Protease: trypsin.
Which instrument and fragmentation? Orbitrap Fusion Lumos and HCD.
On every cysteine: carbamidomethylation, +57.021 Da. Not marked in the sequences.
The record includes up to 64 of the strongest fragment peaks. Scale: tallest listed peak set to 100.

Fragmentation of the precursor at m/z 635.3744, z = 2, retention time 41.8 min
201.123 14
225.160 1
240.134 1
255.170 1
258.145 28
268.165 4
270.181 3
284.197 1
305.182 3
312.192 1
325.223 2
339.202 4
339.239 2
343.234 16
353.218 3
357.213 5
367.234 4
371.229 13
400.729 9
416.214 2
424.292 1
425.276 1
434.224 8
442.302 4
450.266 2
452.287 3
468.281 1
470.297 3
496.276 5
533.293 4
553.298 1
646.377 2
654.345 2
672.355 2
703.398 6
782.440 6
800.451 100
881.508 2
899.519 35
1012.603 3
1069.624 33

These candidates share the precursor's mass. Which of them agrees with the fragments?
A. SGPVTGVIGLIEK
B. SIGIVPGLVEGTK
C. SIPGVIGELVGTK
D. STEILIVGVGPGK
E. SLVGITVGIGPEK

The peptide is SIGIVPGLVEGTK (B). Matched b and y ions per candidate: 1 for A, 15 for B, 5 for C, 0 for D and 6 for E.

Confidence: firm, 99%
Fragment annotation:
- b2, 201.12
- b3-H2O, 240.13
- b3, 258.15
- internal PGL, 268.17
- internal GIV, 270.18
- internal IGI, 284.20
- y3, 305.18
- a4, 343.23
- b4-H2O, 353.22
- internal GIVP, 367.23
- b4, 371.23
- y8++, 400.73
- y4-H2O, 416.21
- y4, 434.22
- a5, 442.30
- y9++, 450.27
- b5-H2O, 452.29
- b5, 470.30
- internal PGLVE, 496.28
- y5, 533.29
- internal PGLVEG, 553.30
- y6, 646.38
- y7, 703.40
- y8-H2O, 782.44
- y8, 800.45
- y9-H2O, 881.51
- y9, 899.52
- y10, 1012.60
- y11, 1069.62